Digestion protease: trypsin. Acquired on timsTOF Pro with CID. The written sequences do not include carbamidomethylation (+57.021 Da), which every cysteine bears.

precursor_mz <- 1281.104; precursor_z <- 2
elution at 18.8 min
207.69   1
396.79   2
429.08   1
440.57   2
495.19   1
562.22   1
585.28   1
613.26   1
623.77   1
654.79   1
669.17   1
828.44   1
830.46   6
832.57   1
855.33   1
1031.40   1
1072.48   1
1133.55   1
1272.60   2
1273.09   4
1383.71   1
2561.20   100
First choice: NAFGDGLSQSAEGTFTFPADVTTVK with an M+1 precursor
Certainty: weak
Also possible: NAFGDGLSQ[+0.9840]SAEGTFTFPADVTTVK [very weak]
Precursor neutral mass: 2560.193 Da (M+1 peak)
Peaks accounted for, assuming the first: 562.22 (b6), 830.46 (y8), 1383.71 (y13)